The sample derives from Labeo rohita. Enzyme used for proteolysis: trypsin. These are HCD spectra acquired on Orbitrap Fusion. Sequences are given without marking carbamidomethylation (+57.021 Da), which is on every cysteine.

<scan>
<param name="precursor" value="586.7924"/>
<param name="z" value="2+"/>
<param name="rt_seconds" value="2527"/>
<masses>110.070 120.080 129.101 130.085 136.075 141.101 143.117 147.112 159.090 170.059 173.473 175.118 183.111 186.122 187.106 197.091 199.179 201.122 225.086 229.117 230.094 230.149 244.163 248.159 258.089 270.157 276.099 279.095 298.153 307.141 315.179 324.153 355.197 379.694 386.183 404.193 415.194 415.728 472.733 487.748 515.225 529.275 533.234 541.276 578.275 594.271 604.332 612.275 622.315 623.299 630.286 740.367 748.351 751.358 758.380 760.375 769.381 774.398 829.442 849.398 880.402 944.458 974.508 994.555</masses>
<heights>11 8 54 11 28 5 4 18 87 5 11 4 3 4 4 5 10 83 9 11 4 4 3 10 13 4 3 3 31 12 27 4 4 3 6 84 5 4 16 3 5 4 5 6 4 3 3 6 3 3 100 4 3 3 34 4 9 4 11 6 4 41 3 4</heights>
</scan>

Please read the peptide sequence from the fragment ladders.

The uncharged mass of the precursor at m/z 586.7924 (2+) is 1171.570 Da.

With water plus a proton (19.018) as the starting point, the y ladder from the C-terminus reads:
y1 147.112: +128.094 = K
y2 307.141: +160.029 = C(+57.02)
y3 404.193: +97.052 = P
y4 533.234: +129.041 = E
y5 630.286: +97.052 = P
y6 758.380: +128.094 = K
y7 944.458: +186.078 = W
The gap from the last y ion to the whole peptide (MH+) is 228.12, which corresponds to perhaps D + L/I, or E + V (order unknown)

b series | from N-terminus | start H+ (1.007):
b2 229.117: +228.110 = perhaps D + L/I, or E + V, or M + P (order unknown)
b3 415.194: +186.077 = W
b ion 769.381: +354.187 = a gap, left open
Subtracting water and the last b ion from MH+: 385.19 = a gap, left open

These singly charged ions give only part of the sequence: [gap 228.110]WKPEPCK.

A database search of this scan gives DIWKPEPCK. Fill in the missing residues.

DI weighs 228.111, for the gap of 228.110.
The whole peptide comes to 1171.570 Da, against 1171.570 measured.

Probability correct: 0.99
Assigned peaks: 129.101 y(1)-H2O, 130.085 y(1)-NH3, 147.112 y(1), 159.090 immonium W, 201.122 a(2), 229.117 b(2), 230.094 int(PC-CO), 258.089 int(PC), 307.141 y(2), 315.179 int(WK), 324.153 int(PEP), 355.197 int(KPE), 379.694 y(6)++, 386.183 y(3)-H2O, 404.193 y(3), 415.194 b(3), 472.733 y(7)++, 515.225 y(4)-H2O, 529.275 y(8)++, 533.234 y(4), 541.276 int(WKPE), 578.275 precursor-NH3++, 612.275 y(5)-H2O, 630.286 y(5), 740.367 y(6)-H2O, 758.380 y(6), 769.381 b(6), 944.458 y(7)